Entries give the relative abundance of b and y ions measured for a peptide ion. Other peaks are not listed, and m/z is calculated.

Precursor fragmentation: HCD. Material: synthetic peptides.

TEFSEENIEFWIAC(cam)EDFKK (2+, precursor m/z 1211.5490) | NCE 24
897.413 100 y7
1472.688 80 y11
1196.577 70 y9
1343.645 60 y10
950.410 50 b8
1010.498 50 y8
1096.504 50 y17(2+)
666.346 30 y5
826.376 30 y6
1699.815 30 y13
231.098 20 b2
275.208 20 y2
837.326 20 b7
1079.453 20 b9
1226.521 20 b10
537.303 10 y4
723.283 10 b6
1525.685 10 b12

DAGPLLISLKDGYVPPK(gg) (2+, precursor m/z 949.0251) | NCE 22
455.261 100 y3
1442.789 51 b14
1217.652 8 y10
680.398 7 b7
358.208 6 y2
567.314 6 b6
1330.737 6 y11
880.514 4 b9
554.330 3 y4
1017.536 3 y8
1343.721 3 b13
261.156 2 y1
767.430 2 b8
827.482 2 y14(2+)
855.993 2 y15(2+)
889.441 2 y7
1539.842 2 b15
454.230 1 b5
891.512 1 y16(2+)
1123.636 1 b11
1130.620 1 y9

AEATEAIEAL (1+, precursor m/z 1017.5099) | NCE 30
573.251 100 b6
373.172 75 b4
502.214 61 b5
201.087 49 b2
272.124 42 b3
686.336 35 b7
815.378 16 b8
203.139 7 y2
886.415 6 b9
332.182 5 y3
132.102 4 y1
445.266 4 y4

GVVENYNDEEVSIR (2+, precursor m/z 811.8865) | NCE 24
961.458 100 y8
375.235 90 y3
1238.565 84 y10
1124.522 70 y9
1367.607 56 y11
256.166 46 b3
847.416 39 y7
733.842 37 y12(2+)
474.303 25 y4
157.097 23 b2
732.389 21 y6
385.208 20 b4
603.346 19 y5
175.119 18 y1
662.314 15 b6
684.307 15 y11(2+)
288.203 14 y2
499.251 10 b5
1248.538 8 b11
1466.676 8 y12
619.786 7 y10(2+)
891.384 4 b8
1149.469 4 b10
562.765 3 y9(2+)
783.376 3 y13(2+)
776.357 2 b7
1020.427 2 b9
481.233 1 y8(2+)
1335.570 1 b12
1448.654 1 b13

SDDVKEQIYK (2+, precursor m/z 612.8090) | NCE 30
318.093 100 b3
310.176 75 y2
808.456 73 y6
147.113 55 y1
511.779 54 y8(2+)
454.266 52 y7(2+)
680.361 50 y5
915.442 39 b8
802.358 37 b7
203.066 26 b2
907.525 25 y7
569.293 22 y9(2+)
1022.552 19 y8
417.162 15 b4
404.732 14 y6(2+)
551.319 13 y4
423.260 12 y3
1078.505 12 b9
674.299 10 b6
401.682 4 b7(2+)
458.225 4 b8(2+)

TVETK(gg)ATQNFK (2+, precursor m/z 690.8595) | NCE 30
1180.596 100 y9
708.367 91 y6
201.123 84 b2
1051.553 63 y8
637.330 52 y5
526.280 43 y8(2+)
950.505 42 y7
590.801 29 y9(2+)
408.224 27 y3
330.166 24 b3
536.283 20 y4
294.181 19 y2
147.113 18 y1
475.756 13 y7(2+)
431.214 12 b4
673.352 12 b5
640.336 9 y10(2+)
544.273 8 b9(2+)
744.389 5 b6
845.436 4 b7

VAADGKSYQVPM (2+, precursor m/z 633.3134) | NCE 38
247.111 100 y2
171.113 12 b2
542.293 4 b6
150.058 3 y1
629.325 3 b7
920.447 3 b9
242.150 2 b3
346.180 2 y3
357.177 2 b4
792.389 2 b8
414.198 1 b5
1019.516 1 b10

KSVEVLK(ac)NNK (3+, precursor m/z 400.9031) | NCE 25
545.304 100 y4
543.314 83 b5
444.245 41 b4
658.388 35 y5
375.199 29 y3
329.698 24 y5(2+)
261.156 10 y2
656.398 10 b6
147.113 9 y1
273.156 8 y4(2+)
315.203 6 b3

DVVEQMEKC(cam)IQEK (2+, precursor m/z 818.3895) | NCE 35
215.103 100 b2
147.113 55 y1
314.171 43 b3
677.329 33 y5
1065.507 29 y8
805.424 27 y6
276.155 24 y2
711.342 24 y11(2+)
934.466 22 y7
760.876 20 y12(2+)
661.808 18 y10(2+)
443.214 16 b4
404.214 14 y3
517.298 14 y4
1193.565 12 y9
571.272 10 b5
597.286 10 y9(2+)
1119.481 10 b9
702.313 6 b6

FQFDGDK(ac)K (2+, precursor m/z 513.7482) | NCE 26
751.362 100 y6
276.134 53 b2
604.294 28 y5
317.218 13 y2
489.267 8 y4
423.203 4 b3
440.214 4 y7(2+)
147.113 3 y1
302.650 2 y5(2+)
376.185 2 y6(2+)
879.421 2 y7

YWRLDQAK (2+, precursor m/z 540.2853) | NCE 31
734.362 100 b5
862.421 63 b6
933.458 58 b7
147.113 50 y1
218.150 27 y2
346.208 18 y3
730.421 15 y6
506.251 14 b3
916.500 14 y7
458.754 11 y7(2+)
574.320 10 y5
350.150 8 b2
431.714 6 b6(2+)
461.235 6 y4
367.685 5 b5(2+)
619.335 4 b4
467.233 2 b7(2+)

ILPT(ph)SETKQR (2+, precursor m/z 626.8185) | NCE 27
513.734 100 y8(2+)
1026.462 23 y8
227.175 13 b2
570.276 13 y9(2+)
748.395 7 y6
532.320 3 y4
303.178 2 y2
661.363 2 y5
175.119 1 y1

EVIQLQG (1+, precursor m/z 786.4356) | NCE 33
229.118 100 b2
470.261 66 b4
342.202 53 b3
204.098 30 y2
317.182 29 y3
583.345 23 b5
558.325 13 y5
445.241 6 y4